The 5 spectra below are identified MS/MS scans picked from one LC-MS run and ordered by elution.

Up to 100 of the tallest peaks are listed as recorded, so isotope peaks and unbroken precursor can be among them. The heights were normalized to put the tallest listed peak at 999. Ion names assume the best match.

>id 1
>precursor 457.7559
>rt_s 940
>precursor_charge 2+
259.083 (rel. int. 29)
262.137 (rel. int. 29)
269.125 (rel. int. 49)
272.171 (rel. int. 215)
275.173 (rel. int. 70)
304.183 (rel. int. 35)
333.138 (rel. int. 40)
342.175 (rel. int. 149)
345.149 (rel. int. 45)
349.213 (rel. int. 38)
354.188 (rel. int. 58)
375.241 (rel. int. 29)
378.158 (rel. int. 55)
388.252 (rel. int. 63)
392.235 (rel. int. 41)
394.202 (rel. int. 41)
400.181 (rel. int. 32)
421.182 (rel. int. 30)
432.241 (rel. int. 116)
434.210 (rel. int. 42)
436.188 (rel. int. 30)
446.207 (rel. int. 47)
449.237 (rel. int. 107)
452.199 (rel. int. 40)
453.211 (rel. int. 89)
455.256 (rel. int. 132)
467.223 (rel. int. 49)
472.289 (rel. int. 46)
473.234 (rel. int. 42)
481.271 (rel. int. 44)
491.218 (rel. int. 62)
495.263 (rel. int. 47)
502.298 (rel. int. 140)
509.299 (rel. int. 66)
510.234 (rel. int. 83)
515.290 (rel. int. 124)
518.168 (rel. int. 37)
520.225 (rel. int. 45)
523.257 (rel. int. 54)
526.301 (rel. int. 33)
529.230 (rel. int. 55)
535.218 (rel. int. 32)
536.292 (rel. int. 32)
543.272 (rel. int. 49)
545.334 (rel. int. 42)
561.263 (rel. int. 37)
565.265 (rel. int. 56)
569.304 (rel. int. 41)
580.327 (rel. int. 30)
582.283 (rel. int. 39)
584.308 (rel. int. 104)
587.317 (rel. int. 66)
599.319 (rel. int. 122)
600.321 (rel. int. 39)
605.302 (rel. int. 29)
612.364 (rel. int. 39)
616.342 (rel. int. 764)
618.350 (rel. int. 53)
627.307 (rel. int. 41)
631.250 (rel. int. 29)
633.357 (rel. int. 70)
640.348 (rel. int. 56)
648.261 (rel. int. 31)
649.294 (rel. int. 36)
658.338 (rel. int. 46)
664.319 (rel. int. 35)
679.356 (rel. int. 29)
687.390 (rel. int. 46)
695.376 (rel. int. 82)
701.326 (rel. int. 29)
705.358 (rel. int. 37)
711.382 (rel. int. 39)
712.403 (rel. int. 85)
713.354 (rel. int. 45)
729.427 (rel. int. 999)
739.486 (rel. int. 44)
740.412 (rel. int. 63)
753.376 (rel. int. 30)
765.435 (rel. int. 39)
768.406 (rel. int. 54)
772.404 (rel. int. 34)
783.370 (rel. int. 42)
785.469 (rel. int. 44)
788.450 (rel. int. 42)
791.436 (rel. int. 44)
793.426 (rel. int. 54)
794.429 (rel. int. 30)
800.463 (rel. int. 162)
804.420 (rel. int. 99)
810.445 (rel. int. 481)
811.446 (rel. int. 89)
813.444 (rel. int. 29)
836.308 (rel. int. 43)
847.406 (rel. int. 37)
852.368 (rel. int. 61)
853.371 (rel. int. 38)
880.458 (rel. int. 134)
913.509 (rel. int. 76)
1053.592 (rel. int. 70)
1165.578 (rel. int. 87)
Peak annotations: 275.173 is y2 +QK, 388.252 is y3 +I, 502.298 is y4 +N, 616.342 is y5 +N, 729.427 is y6 +L, 800.463 is y7 +A, 640.348 is b6, 768.406 is b7 +Q, 599.319 is y5-17, 712.403 is y6-17, 510.234 is b5-17, 449.237 is precursor-17(2+), 342.175 is int. LNN, 600.321 is y5-17 isotope
Best hit: NALNNIQK - 0.99
Order taken from the database: none

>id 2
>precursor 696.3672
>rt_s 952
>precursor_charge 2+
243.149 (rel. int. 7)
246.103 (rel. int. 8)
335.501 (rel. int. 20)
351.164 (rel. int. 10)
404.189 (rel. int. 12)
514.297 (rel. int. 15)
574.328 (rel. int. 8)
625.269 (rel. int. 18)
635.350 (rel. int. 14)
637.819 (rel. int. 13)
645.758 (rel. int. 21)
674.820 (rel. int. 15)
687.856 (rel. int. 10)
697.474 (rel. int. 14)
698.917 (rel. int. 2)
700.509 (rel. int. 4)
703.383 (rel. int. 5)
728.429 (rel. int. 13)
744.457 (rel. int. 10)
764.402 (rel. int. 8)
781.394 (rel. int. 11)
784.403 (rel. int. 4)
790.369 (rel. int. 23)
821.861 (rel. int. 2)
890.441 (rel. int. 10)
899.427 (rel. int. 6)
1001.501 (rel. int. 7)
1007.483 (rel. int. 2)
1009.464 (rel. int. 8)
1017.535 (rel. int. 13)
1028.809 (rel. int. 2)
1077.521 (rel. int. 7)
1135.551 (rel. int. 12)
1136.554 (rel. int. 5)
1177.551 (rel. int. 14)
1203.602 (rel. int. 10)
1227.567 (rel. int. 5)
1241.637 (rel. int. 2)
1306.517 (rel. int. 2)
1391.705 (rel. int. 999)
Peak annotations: 635.350 is y5, 764.402 is y6 +E, 1007.483 is y8 +EN, 1135.551 is y9 +Q, 514.297 is b4, 1017.535 is b8, 687.856 is precursor-17(2+), 1136.554 is y9 isotope
Best hit: KKQENELFAER - 0.90
Order taken from the database: L7-F8, A9-R11

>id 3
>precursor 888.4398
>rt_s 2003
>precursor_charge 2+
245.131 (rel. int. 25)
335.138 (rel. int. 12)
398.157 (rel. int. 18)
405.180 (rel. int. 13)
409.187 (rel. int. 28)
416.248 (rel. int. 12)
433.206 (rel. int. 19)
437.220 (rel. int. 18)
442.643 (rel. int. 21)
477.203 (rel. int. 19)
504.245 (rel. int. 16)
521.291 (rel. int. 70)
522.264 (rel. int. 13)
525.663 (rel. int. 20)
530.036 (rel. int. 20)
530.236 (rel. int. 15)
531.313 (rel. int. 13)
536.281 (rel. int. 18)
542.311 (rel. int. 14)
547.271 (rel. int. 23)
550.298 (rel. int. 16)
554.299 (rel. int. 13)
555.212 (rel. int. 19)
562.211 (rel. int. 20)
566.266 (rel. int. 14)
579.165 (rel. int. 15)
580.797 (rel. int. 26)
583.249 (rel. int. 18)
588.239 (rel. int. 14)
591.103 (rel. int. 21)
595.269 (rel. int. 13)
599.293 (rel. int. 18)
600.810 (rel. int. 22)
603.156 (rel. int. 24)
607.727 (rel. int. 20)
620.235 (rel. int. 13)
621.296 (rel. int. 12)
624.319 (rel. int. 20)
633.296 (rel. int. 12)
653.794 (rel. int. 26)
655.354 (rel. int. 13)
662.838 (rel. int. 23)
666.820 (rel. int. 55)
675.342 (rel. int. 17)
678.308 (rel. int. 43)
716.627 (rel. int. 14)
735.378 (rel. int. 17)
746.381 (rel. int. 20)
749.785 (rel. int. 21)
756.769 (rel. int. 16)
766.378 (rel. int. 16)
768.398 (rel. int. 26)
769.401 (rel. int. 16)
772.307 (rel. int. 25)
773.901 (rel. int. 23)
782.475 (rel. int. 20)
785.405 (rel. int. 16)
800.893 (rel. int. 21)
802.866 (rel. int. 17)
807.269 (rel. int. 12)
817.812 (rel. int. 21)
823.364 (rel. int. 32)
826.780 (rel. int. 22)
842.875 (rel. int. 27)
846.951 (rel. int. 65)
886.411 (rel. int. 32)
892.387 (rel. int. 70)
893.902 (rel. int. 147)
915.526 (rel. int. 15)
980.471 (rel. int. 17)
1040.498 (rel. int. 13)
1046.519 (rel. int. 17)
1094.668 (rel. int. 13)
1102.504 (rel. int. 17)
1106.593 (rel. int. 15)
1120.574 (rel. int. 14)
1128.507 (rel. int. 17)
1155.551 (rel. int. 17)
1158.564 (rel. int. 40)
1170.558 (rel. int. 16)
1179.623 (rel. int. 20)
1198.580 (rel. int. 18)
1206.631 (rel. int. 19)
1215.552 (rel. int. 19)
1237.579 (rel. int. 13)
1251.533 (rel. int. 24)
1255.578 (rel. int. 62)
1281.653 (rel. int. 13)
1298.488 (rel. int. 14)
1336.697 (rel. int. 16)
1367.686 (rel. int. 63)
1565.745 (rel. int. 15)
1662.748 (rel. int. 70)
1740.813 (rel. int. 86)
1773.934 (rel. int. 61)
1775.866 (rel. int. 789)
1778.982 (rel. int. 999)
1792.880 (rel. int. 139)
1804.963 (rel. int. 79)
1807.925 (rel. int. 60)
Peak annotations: 433.206 is y4, 504.245 is y5 +A, 1198.580 is y12, 1255.578 is y13 +G, 1565.745 is y15 +FY, 675.342 is b6, 746.381 is b7 +A, 1237.579 is y13-18, 785.405 is b8-18, 1775.866 is precursor
Best hit: IPFYGPAGNQINAGNDK - 0.90
Order taken from the database: I1-P2, F3-Y4, G8-N12, G14-K17

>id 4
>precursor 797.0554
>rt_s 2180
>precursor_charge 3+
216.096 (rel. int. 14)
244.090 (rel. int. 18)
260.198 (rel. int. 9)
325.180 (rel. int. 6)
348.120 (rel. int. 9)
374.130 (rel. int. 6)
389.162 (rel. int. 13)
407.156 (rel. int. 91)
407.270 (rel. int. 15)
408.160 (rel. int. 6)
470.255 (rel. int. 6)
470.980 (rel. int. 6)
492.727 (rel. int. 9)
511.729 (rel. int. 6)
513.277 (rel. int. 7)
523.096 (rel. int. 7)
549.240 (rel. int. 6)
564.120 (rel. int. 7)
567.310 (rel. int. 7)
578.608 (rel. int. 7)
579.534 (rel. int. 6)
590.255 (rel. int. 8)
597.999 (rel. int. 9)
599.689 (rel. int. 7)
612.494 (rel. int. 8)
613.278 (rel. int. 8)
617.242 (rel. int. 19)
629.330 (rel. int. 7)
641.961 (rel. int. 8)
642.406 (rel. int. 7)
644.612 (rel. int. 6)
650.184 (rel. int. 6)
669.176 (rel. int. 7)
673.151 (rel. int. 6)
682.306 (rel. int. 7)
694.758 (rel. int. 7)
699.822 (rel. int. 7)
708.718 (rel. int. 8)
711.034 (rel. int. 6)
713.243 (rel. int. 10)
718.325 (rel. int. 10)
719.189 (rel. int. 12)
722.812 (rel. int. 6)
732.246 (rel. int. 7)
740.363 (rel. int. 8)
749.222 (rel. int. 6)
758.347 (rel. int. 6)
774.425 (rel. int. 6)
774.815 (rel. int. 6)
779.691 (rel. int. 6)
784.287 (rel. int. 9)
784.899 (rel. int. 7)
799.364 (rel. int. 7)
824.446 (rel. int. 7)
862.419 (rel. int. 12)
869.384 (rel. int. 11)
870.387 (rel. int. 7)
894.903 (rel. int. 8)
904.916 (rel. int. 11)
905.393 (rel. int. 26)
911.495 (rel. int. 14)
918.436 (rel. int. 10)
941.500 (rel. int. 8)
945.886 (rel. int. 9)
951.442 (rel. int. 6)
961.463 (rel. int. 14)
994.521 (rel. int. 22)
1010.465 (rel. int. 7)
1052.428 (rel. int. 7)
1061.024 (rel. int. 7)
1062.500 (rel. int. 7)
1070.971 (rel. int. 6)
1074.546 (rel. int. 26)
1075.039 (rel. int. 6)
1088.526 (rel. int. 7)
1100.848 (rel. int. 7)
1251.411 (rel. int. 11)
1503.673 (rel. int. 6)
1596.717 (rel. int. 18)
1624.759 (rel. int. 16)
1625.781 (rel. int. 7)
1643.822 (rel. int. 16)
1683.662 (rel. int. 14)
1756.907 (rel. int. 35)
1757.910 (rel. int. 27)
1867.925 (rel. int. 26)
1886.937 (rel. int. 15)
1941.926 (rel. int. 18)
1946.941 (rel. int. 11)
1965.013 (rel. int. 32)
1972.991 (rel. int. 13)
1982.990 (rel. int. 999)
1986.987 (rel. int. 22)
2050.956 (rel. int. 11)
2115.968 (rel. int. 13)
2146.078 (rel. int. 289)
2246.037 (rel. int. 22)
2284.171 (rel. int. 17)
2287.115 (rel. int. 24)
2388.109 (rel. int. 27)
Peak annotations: 260.198 is y2 +LK, 407.270 is y3 +F, 774.425 is y6 +HTE, 1643.822 is y14, 1756.907 is y15 +L, 1982.990 is y17 +PE, 2146.078 is y18 +Y, 244.090 is b2 +NE, 407.156 is b3 +Y, 784.899 is y13-18(2+), 1867.925 is y16-18, 1965.013 is y17-18, 799.364 is b14-18(2+), 918.436 is b16-18(2+), 216.096 is a2, 408.160 is b3 isotope, 1757.910 is y15 isotope
Best hit: NEYPELGGNYEVIHHTEFLK - 0.90
Order taken from the database: N1-E2, P4-E5, G7-H14, H15-E17, L19-K20

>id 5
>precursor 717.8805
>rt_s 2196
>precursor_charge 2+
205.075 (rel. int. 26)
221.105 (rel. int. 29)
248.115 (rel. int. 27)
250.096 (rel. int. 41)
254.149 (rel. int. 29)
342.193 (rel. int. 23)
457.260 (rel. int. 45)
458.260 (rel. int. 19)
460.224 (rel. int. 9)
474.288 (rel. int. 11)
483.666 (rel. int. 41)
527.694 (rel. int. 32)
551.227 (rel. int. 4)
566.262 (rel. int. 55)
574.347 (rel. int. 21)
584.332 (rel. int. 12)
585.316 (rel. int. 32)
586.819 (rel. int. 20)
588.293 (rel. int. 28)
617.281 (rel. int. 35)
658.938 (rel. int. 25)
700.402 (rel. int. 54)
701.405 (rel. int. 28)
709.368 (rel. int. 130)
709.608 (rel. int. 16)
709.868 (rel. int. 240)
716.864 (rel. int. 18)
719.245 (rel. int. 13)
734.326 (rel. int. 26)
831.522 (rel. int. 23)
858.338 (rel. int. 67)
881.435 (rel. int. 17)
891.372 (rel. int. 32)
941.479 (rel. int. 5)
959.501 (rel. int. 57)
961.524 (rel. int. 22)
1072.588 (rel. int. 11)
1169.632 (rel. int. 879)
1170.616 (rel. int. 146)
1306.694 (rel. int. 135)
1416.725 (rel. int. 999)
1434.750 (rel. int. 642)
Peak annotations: 474.288 is y3 +WLR, 959.501 is y8, 1072.588 is y9 +I, 1169.632 is y10 +P, 585.316 is y10(2+), 1306.694 is y11 +H, 457.260 is y3-17, 941.479 is y8-18, 248.115 is b2-18, 709.368 is precursor-17(2+), 1434.750 is precursor, 458.260 is y3-17 isotope
Best hit: QHPIEEVGAWLR - 0.90
Order taken from the database: E5-A9, W10-R12

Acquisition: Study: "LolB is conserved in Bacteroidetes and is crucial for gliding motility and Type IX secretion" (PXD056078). The sample is from Flavobacterium johnsoniae. The peptides result from digestion with trypsin. The data come from timsTOF Pro.